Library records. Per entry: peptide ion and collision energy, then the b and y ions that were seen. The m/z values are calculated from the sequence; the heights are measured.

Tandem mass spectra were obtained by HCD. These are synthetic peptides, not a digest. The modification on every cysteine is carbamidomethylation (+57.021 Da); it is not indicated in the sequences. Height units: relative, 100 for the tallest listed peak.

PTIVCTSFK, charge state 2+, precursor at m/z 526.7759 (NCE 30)
147.113 14 y1
199.108 66 b2
294.181 35 y2
312.192 18 b3
371.184 3 y6^2
381.213 10 y3
411.260 7 b4
427.726 2 y7^2
478.250 1 y8^2
482.261 12 y4
571.291 2 b5
642.292 44 y5
672.339 1 b6
741.360 85 y6
759.371 2 b7
854.444 100 y7
906.439 1 b8
955.492 83 y8

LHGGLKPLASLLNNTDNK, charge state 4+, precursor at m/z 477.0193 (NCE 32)
147.113 21 y1
239.119 18 y4^2
251.150 100 b2
261.156 98 y2
365.193 20 b4
376.183 45 y3
408.758 17 b8^2
444.277 13 b9^2
478.277 13 b5
487.793 36 b10^2
544.335 37 b11^2
591.273 49 y5
606.372 21 b6
705.316 55 y6
974.578 16 b10
1087.662 17 b11

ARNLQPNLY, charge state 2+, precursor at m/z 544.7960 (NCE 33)
182.081 19 y1
228.140 3 b4^2
292.169 5 b5^2
295.165 11 y2
340.696 2 b6^2
342.188 4 b3
397.717 2 b7^2
409.208 1 y3
454.259 8 b8^2
455.272 12 b4
506.261 10 y4
583.331 100 b5
794.427 40 b7
907.511 7 b8